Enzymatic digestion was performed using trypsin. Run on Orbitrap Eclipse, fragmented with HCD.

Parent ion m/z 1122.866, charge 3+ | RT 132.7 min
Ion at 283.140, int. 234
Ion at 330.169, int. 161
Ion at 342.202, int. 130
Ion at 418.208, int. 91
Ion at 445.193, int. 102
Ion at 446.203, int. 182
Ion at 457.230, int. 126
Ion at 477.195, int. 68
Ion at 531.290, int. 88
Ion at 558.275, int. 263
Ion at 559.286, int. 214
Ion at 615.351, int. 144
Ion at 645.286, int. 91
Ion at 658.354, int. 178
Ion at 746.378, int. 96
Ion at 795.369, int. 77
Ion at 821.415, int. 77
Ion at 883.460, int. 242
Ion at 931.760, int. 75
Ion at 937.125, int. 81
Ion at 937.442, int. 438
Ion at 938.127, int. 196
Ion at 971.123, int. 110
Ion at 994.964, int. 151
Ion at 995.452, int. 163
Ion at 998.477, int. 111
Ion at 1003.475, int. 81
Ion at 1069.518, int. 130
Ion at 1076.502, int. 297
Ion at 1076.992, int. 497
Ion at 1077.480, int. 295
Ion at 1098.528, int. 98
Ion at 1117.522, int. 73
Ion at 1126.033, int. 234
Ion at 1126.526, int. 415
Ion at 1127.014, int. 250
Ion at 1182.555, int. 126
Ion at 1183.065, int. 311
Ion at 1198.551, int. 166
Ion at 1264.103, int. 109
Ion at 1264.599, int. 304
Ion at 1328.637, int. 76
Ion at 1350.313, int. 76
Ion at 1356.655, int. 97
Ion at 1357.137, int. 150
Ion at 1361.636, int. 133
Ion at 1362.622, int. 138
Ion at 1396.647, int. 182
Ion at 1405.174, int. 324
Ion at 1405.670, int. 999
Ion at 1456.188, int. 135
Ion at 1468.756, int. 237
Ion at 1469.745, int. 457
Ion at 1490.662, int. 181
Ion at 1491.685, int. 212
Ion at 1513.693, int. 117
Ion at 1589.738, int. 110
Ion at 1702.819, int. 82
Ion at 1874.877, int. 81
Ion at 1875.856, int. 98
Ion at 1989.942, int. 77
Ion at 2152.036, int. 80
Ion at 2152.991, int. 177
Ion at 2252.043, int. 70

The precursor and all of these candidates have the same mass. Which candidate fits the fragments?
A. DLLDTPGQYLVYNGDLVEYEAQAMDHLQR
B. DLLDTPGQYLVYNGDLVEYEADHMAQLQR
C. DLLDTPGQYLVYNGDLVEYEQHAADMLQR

Answer: B

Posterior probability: 0.99
Peaks accounted for:
y5+	615.351
y7+ +HM	883.460
y8+ +D	998.477
y9+ +A	1069.518
y10+ +E	1198.551
y11+ +Y	1361.636
y12+ +E	1490.662
y13+ +V	1589.738
y13++	795.369
y14+ +L	1702.819
y16+ +GD	1874.877
y17++ +N	994.964
y18++ +Y	1076.502
y19++ +V	1126.033
y20++ +L	1182.555
y21++ +Y	1264.103
y23++ +GQ	1356.655
y24++ +P	1405.174
b3+ +DLL	342.202
b4+ +D	457.230
b5+ +T	558.275
b9+	1003.475
y19-NH3++	1117.522
y24-NH3++	1396.647
b10-H2O+	1098.528
b19-NH3+	2152.036
int PGQ	283.140
int PGQY	446.203
int PGQYL	559.286
int PGQYLV	658.354
y19++ isotope	1126.526
y20++ isotope	1183.065
y21++ isotope	1264.599
y24++ isotope	1405.670